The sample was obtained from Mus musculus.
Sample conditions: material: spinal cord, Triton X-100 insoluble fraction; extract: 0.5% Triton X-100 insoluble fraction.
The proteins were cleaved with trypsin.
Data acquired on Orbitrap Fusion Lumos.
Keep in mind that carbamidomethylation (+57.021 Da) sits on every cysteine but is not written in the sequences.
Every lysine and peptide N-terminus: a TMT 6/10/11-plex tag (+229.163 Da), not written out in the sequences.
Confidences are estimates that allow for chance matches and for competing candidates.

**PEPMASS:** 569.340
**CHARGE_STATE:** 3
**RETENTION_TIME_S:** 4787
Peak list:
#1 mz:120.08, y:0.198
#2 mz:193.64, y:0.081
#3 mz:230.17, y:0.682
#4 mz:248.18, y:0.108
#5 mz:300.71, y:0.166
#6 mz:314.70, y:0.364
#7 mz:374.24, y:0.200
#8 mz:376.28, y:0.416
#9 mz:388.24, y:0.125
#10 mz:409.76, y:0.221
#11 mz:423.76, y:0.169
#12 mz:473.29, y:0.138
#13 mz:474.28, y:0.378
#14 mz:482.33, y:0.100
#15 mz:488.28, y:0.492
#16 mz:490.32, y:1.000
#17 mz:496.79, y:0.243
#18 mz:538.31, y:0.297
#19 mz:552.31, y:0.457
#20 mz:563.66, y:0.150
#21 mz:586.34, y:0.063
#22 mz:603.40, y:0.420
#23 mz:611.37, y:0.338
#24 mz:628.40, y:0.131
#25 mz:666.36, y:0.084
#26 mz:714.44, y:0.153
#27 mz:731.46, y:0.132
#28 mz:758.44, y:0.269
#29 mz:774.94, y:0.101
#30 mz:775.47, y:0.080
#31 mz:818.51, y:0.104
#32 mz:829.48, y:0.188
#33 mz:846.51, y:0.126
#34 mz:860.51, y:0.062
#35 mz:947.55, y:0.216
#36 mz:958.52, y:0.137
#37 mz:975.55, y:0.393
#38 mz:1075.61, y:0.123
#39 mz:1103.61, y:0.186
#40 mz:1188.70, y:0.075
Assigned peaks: 376.28: y(1) +K | 490.32: y(2) +N | 603.40: y(3) +I | 731.46: y(4) +Q | 860.51: y(5) +E | 193.64: b(1)(2+) +R | 628.40: b(3) +IE | 314.70: b(3)(2+) | 775.47: b(4) +F | 388.24: b(4)(2+) | 846.51: b(5) +A | 423.76: b(5)(2+) | 975.55: b(6) +E | 488.28: b(6)(2+) | 1103.61: b(7) +Q | 552.31: b(7)(2+) | 473.29: y(2)-NH3 | 714.44: y(4)-NH3 | 482.33: b(2)-NH3 | 611.37: b(3)-NH3 | 758.44: b(4)-NH3 | 829.48: b(5)-NH3 | 958.52: b(6)-NH3 | 818.51: a(5) | 947.55: a(6) | 1075.61: a(7) | 563.66: precursor-NH3(3+) | 120.08: imm(F) | 230.17: intact tag
Interpretation: RIEFAEQINK
Match confidence: firm
Modified residues: only the fixed ones; Calculated monoisotopic mass: 1704.9928 Da; Share of listed intensity explained: 79%; Protein match: Pinin (Pnn, O35691); Protein's organism: Mus musculus; Measured neutral mass: 1704.998 Da; Order not shown by the fragments: I2-E3